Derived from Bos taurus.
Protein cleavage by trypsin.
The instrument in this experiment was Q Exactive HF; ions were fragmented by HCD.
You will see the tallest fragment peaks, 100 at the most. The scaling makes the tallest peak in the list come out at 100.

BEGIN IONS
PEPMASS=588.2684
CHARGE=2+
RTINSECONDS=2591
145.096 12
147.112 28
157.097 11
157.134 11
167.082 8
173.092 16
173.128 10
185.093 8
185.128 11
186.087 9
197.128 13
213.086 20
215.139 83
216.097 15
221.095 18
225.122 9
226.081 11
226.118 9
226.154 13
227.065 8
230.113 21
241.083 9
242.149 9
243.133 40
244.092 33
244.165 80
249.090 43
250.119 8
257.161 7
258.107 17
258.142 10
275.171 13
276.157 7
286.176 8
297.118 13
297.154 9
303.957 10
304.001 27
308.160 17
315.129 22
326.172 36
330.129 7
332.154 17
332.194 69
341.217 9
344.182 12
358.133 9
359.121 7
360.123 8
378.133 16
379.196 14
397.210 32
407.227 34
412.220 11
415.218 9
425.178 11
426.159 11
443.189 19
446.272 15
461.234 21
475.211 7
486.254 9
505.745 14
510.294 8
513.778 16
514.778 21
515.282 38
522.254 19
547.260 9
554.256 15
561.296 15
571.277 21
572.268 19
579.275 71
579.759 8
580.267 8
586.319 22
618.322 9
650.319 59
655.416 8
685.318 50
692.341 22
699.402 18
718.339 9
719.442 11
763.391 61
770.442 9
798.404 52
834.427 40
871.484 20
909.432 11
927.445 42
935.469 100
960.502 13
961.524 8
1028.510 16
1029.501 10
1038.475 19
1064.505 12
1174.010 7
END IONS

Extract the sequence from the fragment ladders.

For the precursor at m/z 588.2684 in charge state 2+, the neutral mass is 1174.522 Da.

y ladder (C-terminus first), start = water + proton (19.018):
y1 147.112: +128.094 = K
y2 244.165: +97.053 = P
y3 407.227: +163.062 = Y
y4 522.254: +115.027 = D
y5 685.318: +163.064 = Y
y6 798.404: +113.086 = L/I
y7 927.445: +129.041 = E
Interval from the last y ion to the full peptide (MH+): 248.08 = a gap (could be M(+15.99) + T, in either order)

b series, reading in from the N-terminus, initial value a proton (1.007):
b2 249.090: +248.083 = a gap (could be M(+15.99) + T, in either order)
b3 378.133: +129.043 = E

Result: <248.083>ELYDYPK, incomplete where a mass is shown. Leu and Ile weigh the same, so both are written L.

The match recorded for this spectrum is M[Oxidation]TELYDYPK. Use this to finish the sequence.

248.083 = M[Oxidation]T (calculated 248.083)
Its calculated mass is 1174.522 Da, and the precursor gives 1174.522.

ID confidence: near certain, 99%
Explained peaks: 147.112 = y1 | 185.093 = b2-64 | 221.095 = a2 | 226.154 = y2-18 | 244.165 = y2 | 249.090 = b2 | 326.172 = internal TEL-18 | 344.182 = internal TEL | 360.123 = b3-18 | 378.133 = b3 | 407.227 = y3 | 505.745 = y8-18(2+) | 522.254 = y4 | 579.759 = parent-17(2+) | 685.318 = y5 | 798.404 = y6 | 909.432 = y7-18 | 927.445 = y7